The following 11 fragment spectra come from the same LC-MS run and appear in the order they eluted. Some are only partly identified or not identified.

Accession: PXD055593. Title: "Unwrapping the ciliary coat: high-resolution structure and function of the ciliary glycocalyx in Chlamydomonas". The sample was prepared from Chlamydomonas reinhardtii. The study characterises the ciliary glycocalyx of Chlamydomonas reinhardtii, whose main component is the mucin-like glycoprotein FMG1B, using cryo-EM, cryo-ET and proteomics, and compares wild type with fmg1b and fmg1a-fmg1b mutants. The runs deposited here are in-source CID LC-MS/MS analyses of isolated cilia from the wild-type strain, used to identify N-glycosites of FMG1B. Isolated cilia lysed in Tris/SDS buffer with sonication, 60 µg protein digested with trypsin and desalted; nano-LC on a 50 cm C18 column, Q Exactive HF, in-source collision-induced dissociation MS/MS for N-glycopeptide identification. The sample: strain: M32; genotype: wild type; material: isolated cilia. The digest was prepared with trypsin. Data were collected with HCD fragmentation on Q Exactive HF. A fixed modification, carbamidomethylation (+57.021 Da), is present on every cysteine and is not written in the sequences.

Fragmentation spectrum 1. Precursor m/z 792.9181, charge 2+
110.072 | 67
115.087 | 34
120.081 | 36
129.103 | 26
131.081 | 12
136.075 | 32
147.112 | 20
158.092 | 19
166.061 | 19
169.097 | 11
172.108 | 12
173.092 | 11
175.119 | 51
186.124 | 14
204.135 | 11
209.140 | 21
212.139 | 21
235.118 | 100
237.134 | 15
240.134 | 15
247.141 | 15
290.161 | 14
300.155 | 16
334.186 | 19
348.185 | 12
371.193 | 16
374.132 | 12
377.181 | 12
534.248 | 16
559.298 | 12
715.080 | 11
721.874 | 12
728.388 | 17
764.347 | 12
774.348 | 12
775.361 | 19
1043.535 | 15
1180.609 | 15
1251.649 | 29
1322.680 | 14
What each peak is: 110.072 (Imm-H) | 158.092 (y1-NH3) | 175.119 (y1) | 235.118 (b2) | 334.186 (b3) | 1043.535 (y9) | 1180.609 (y10) | 1251.649 (y11)
Possible peptides:
1. PHVAHDTITHSTLR: moderate, 80%
Neutral mass: 1583.822 Da

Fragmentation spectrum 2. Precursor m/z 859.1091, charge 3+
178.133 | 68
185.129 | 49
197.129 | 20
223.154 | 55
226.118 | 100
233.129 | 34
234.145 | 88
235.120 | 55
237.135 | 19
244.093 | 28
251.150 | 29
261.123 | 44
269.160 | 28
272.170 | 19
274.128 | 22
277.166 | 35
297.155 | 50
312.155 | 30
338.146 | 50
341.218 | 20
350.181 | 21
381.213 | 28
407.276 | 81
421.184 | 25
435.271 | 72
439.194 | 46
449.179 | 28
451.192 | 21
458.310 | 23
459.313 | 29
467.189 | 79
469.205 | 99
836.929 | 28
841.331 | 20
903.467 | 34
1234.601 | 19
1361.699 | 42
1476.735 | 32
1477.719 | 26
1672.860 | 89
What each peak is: 185.129 (b2) | 226.118 (int. PGA) | 234.145 (y2) | 244.093 (int. AGD) | 297.155 (int. PGAA) | 312.155 (int. DPV) | 381.213 (y3) | 407.276 (a4) | 435.271 (b4) | 469.205 (int. PGAAGD) | 836.929 (y16++) | 903.467 (b10) | 1361.699 (y13) | 1476.735 (y14) | 1672.860 (y16)
Possible peptides:
1. LALHPGAAGDPVDSGGGPRPVCLFSK: high, 90%
Protein's organism: Chlamydomonas reinhardtii
Neutral mass: 2574.305 Da
Order not shown by the fragments: L1-A2, L3-H4, P5-D10, P11-V12, S14-L23, S25-K26

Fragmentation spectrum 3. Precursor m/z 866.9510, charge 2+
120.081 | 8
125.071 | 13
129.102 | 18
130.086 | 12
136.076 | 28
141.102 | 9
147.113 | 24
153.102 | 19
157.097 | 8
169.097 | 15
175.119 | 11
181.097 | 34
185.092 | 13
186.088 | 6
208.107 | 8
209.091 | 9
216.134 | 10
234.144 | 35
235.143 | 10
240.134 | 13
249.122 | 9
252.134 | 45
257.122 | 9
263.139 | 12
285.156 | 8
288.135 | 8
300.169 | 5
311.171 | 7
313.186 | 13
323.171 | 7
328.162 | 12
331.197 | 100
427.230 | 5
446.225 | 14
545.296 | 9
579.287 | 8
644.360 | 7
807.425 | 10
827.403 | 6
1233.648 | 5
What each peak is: 120.081 (Imm-F) | 129.102 (y1-H2O) | 130.086 (y1-NH3) | 136.076 (Imm-Y) | 141.102 (int. PA-CO) | 147.113 (y1) | 153.102 (int. T(-h2o)P-CO) | 157.097 (int. PS-CO) | 169.097 (int. PA) | 181.097 (int. T(-h2o)P) | 185.092 (int. PS) | 186.088 (int. AN) | 216.134 (y2-H2O) | 234.144 (y2) | 235.143 (int. VY-CO) | 240.134 (int. PAA) | 249.122 (b2) | 252.134 (int. T(-h2o)PA) | 257.122 (int. AAN) | 263.139 (int. VY) | 285.156 (int. NAV) | 311.171 (int. PAAA) | 313.186 (y3-H2O) | 323.171 (int. T(-h2o)PAA) | 328.162 (int. AAAN) | 331.197 (y3) | 446.225 (y4) | 545.296 (y5) | 644.360 (y6) | 807.425 (y7) | 827.403 (b9) | 1233.648 (y12)
Possible peptides:
1. TFT(-h2o)PAAANAVYVVDPSK: moderate, 80%
Neutral mass: 1731.887 Da

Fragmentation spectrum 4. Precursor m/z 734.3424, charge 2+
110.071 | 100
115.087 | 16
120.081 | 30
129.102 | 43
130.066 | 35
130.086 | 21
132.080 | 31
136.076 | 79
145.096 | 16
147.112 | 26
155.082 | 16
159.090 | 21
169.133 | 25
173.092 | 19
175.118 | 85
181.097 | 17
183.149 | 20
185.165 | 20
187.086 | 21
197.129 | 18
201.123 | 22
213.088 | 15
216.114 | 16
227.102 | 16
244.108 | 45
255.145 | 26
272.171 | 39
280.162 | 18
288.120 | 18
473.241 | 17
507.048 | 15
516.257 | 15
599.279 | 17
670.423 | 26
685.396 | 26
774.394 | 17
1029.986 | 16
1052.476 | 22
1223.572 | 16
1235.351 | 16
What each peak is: 136.076 (Imm-Y) | 159.090 (Imm-W) | 175.118 (y1) | 216.114 (a2) | 244.108 (b2) | 255.145 (y2-NH3) | 272.171 (y2) | 288.120 (int. TAD) | 473.241 (y4) | 774.394 (y7) | 1052.476 (y9)
Possible peptides:
1. GWTADYVMANSPR: very high, 99%
Protein's organism: Chlamydomonas reinhardtii
Neutral mass: 1466.670 Da
Order not shown by the fragments: G1-W2, T3-A4, D5-Y6, V7-A9, N10-S11

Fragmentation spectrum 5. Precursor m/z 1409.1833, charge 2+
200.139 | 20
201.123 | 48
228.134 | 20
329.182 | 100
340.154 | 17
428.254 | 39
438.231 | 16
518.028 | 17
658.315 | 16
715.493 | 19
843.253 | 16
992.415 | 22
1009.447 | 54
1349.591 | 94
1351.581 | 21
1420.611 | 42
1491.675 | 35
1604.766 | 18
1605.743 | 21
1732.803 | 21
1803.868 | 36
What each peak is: 200.139 (int. QV-CO) | 201.123 (b2) | 228.134 (int. QV) | 329.182 (b3) | 428.254 (b4) | 658.315 (y5) | 992.415 (y8-NH3) | 1009.447 (y8) | 1349.591 (y11) | 1420.611 (y12) | 1491.675 (y13) | 1604.766 (y14) | 1732.803 (y15) | 1803.868 (y16)
Possible peptides:
1. SLQVLDLEDAQLAAPQDSTYQHMSR isolated at M+1: high, 90%
Protein's organism: Chlamydomonas reinhardtii
Neutral mass: 2816.352 Da (M+1 peak)
Order not shown by the fragments: S1-L2, L5-D9, P15-D17, S18-Y20, Q21-R25

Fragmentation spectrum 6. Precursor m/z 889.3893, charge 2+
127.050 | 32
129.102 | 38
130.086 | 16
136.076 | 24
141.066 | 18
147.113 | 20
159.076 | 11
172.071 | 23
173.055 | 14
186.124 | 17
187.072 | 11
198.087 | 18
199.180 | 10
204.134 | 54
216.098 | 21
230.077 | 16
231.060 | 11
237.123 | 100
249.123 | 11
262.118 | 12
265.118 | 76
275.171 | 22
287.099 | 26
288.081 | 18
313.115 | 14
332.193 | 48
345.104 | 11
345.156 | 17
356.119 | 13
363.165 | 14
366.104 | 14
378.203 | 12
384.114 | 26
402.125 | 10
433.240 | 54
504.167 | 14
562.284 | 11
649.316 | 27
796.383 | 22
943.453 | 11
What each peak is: 129.102 (y1-H2O) | 130.086 (y1-NH3) | 147.113 (y1) | 172.071 (b3) | 186.124 (y2-H2O) | 204.134 (y2) | 230.077 (int. GGD) | 275.171 (y3) | 287.099 (b4) | 288.081 (int. GDD) | 332.193 (y4) | 345.104 (int. GGDD) | 345.156 (int. FNT-H2O) | 363.165 (int. FNT) | 384.114 (b5-H2O) | 402.125 (b5) | 433.240 (y5) | 562.284 (y6) | 649.316 (y7) | 796.383 (y8) | 943.453 (y9)
Possible peptides:
1. GGGDDAFNTFFSETGAGK: very high, 99%
Neutral mass: 1776.764 Da
Order not shown by the fragments: A6-T9

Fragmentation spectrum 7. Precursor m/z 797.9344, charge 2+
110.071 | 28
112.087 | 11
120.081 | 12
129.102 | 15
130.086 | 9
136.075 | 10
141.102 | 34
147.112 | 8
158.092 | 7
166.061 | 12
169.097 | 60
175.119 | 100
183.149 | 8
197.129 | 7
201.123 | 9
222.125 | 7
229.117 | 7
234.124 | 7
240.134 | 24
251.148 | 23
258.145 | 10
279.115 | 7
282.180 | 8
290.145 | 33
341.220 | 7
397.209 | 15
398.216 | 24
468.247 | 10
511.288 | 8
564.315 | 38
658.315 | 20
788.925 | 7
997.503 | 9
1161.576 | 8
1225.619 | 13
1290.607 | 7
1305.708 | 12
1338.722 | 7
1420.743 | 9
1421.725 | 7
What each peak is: 112.087 (Imm-R-NH3) | 141.102 (a2) | 158.092 (y1-NH3) | 169.097 (b2) | 175.119 (y1) | 201.123 (int. TV) | 222.125 (b3-H2O) | 229.117 (int. LD) | 240.134 (b3) | 282.180 (int. PAL) | 290.145 (y2) | 397.209 (int. PALD) | 468.247 (b5) | 564.315 (y10++) | 658.315 (y6) | 788.925 (parent-H2O++) | 997.503 (y9-NH3) | 1225.619 (y11-NH3) | 1305.708 (b13) | 1420.743 (b14)
Possible peptides:
1. APALDLTVRPAAEDR: high, 90%
Protein's organism: Chlamydomonas reinhardtii
Neutral mass: 1593.854 Da
Order not shown by the fragments: A1-P2, L4-D5, L6-R9, P10-E13

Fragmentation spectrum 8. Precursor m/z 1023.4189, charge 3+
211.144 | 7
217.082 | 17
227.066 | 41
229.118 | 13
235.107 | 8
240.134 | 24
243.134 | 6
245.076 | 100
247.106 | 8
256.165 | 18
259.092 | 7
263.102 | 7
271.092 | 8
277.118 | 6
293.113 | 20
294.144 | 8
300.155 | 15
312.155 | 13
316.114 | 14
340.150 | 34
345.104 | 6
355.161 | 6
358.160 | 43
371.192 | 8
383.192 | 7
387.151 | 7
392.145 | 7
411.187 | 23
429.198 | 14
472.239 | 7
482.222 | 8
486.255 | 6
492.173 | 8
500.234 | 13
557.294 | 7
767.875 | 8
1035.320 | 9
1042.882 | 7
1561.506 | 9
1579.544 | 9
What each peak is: 217.082 (a2) | 227.066 (b2-H2O) | 229.118 (int. DL) | 235.107 (int. DF-CO) | 243.134 (int. LE) | 245.076 (b2) | 256.165 (int. LAA) | 259.092 (int. EE) | 263.102 (int. DF) | 277.118 (int. FE) | 293.113 (y2-H2O) | 300.155 (int. DLA) | 316.114 (int. EGE) | 340.150 (b3-H2O) | 358.160 (b3) | 371.192 (int. DLAA) | 392.145 (int. DFE) | 411.187 (b4-H2O) | 429.198 (b4) | 472.239 (a5) | 482.222 (b5-H2O) | 486.255 (int. LEKD) | 500.234 (b5) | 1035.320 (y10) | 1579.544 (y16)
Possible peptides:
1. EDLAALEKDFEEVGAESAEGAGEGEGEEY and a calcium ion in place of two protons (+37.947 Da), position not fixed by the fragments: low, 40%
Neutral mass: 3067.235 Da

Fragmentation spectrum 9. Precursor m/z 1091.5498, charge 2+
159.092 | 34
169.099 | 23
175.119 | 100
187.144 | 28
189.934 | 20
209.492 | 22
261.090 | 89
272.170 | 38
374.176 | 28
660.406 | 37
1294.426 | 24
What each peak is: 159.092 (Imm-W) | 175.119 (y1) | 261.090 (b2) | 374.176 (b3) | 660.406 (y6)
Possible peptides:
1. MEILAGWEQSNFDSLTALR isolated at M+1: low, 60%
Neutral mass: 2181.085 Da (M+1 peak)

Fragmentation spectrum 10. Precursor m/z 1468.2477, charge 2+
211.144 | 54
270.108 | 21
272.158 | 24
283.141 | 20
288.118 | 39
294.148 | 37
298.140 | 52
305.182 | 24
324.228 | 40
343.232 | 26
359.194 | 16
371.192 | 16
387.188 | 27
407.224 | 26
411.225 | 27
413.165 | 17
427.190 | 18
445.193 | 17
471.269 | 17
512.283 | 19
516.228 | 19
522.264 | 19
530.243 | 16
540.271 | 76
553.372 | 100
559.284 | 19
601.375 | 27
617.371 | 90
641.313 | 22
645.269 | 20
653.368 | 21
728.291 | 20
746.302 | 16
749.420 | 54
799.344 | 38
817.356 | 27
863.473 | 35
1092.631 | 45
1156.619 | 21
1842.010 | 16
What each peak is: 270.108 (b3-H2O) | 272.158 (int. TAV) | 288.118 (b3) | 294.148 (y2) | 298.140 (int. PAE) | 324.228 (int. PIL) | 343.232 (y3-CH4SO) | 359.194 (a4) | 371.192 (int. DIAA) | 387.188 (b4) | 411.225 (int. PAEL) | 445.193 (int. TDVE) | 516.228 (b5) | 553.372 (y5-CH4SO) | 617.371 (y5) | 645.269 (b6) | 799.344 (b8-H2O) | 817.356 (b8) | 1092.631 (y10-CH4SO) | 1156.619 (y10)
Possible peptides:
1. ATDVEETAVMFDIAALTPAELEPILM(ox)K isolated at M+1: high, 90%
Neutral mass: 2934.481 Da (M+1 peak)
Order not shown by the fragments: A1-D3, T7-A8, V9-T17, P18-E22, P23-L25, M26-K27

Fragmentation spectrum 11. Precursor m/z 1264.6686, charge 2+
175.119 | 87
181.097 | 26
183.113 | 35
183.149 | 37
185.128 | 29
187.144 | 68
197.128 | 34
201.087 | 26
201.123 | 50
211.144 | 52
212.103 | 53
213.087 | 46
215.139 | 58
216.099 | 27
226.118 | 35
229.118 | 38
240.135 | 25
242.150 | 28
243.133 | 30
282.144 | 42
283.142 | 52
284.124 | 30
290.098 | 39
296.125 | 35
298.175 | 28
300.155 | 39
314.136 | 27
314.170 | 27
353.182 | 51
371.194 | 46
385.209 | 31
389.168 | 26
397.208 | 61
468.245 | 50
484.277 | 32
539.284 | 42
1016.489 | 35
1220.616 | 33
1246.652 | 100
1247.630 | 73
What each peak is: 201.123 (a2) | 229.118 (b2) | 242.150 (int. VAA) | 282.144 (b3-H2O) | 300.155 (b3) | 314.170 (int. ALE) | 353.182 (b4-H2O) | 371.194 (b4) | 385.209 (int. AALE) | 397.208 (y3) | 468.245 (y4) | 484.277 (b5) | 539.284 (y5)
Possible peptides:
1. EVAALEATLAQLMAVNTNFAASYK isolated at M+2: moderate, 80%
Neutral mass: 2527.323 Da (M+2 peak)